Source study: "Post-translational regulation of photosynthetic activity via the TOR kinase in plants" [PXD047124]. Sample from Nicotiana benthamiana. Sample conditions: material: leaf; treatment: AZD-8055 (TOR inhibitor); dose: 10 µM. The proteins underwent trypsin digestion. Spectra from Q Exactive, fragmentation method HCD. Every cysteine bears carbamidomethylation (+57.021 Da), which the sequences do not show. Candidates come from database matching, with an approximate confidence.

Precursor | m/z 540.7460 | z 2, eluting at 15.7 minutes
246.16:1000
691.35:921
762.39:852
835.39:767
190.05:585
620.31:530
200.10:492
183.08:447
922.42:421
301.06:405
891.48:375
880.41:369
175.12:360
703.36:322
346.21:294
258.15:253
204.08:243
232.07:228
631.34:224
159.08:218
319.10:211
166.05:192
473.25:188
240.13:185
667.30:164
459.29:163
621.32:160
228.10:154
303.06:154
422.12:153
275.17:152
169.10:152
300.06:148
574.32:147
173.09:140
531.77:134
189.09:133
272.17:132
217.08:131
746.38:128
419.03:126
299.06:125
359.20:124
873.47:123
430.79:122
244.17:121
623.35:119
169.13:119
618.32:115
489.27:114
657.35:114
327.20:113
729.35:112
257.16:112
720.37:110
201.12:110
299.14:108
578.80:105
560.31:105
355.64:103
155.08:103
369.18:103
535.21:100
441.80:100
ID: SACAAFNSPR
Probability correct: 99%
PTMs: only the fixed ones
Bond coverage: 8 of 9
Observed mass: 1079.477 Da
Stretches of unproven order: S1-A2
Assigned peaks: 159.08 [b2] | 175.12 [y1] | 272.17 [y2] | 299.14 [internal-NSP] | 319.10 [b3] | 359.20 [y3] | 473.25 [y4] | 620.31 [y5] | 691.35 [y6] | 762.39 [y7] | 922.42 [y8]